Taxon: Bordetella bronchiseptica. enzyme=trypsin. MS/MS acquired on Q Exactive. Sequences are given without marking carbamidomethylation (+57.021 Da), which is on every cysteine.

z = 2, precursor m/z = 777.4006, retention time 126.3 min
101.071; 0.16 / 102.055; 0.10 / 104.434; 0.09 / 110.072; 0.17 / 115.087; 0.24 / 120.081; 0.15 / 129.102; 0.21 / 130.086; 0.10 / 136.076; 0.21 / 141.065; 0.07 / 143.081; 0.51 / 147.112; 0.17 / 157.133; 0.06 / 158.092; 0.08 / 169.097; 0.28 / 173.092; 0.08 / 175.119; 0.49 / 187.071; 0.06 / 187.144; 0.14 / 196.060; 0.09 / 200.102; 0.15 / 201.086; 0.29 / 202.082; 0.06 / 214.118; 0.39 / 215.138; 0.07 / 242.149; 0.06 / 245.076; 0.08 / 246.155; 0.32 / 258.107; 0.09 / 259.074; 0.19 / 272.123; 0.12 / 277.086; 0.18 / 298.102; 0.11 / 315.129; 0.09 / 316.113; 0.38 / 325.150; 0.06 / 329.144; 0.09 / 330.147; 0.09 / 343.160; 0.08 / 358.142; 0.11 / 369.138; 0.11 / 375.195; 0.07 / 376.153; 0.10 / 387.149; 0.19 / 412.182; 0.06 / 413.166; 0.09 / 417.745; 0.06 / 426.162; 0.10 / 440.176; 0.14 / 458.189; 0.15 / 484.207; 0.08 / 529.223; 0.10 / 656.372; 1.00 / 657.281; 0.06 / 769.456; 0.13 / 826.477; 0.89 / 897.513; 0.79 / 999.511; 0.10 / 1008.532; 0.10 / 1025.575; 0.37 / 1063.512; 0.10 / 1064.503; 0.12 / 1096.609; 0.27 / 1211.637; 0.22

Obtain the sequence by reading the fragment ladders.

The precursor appears at m/z 777.4006 with charge 2+; its neutral mass is 1552.787 Da.

Reading from the C-terminal end, the y series starts at water plus a proton (19.018):
y1 175.119: +156.101 = R
y2 246.155: +71.036 = A
y3 375.195: +129.040 = E
y? 656.372: +281.177 = an open gap
y? 769.456: +113.084 = L/I
y? 826.477: +57.021 = G
y? 897.513: +71.036 = A
y? 1025.575: +128.062 = Q
y? 1096.609: +71.034 = A
y? 1211.637: +115.028 = D
Going from the last y ion to the whole peptide (MH+): 342.16 = an open gap

The b ions, taken from the N-terminus, build up from a proton (1.007):
b2 143.081: +142.074 = a gap consistent with A + A
b3 214.118: +71.037 = A
b4 343.160: +129.042 = E
b5 458.189: +115.029 = D
b6 529.223: +71.034 = A
b7 657.281: +128.058 = Q

These singly charged ions give only part of the sequence: [142.074 Da]AEDAQAGL[281.177 Da]EAR. Leu and Ile weigh the same, so both are written L.

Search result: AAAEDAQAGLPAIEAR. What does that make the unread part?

AA accounts for the 142.074 gap (calc. 142.074).
PAI accounts for the 281.177 gap (calc. 281.174).
Its calculated mass is 1552.785 Da, and the precursor gives 1552.787.

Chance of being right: 0.99
Peak annotations:
- 656.372: y6
- 826.477: y8
- 897.513: y9
- 143.081: b2
- 175.119: y1
- 214.118: b3
- 316.113: internal AED
- 1025.575: y10
- 246.155: y2
- 201.086: internal AE
- 169.097: internal PA
- 1096.609: y11
- 115.087: a2
- 1211.637: y12
- 387.149: internal AAED
- 101.071: Q immonium
- 458.189: b5
- 200.102: internal AQ
- 440.176: b5-18
- 769.456: y7
- 272.123: internal AAE
- 298.102: internal AED-18
- 102.055: E immonium
- 529.223: b6
- 315.129: internal DAQ
- 158.092: y1-17
- 173.092: internal AE-28
- 245.076: internal ED
- 343.160: b4
- 375.195: y3
- 187.071: internal DA
- 657.281: b7
- 242.149: internal AGL
- 325.150: b4-18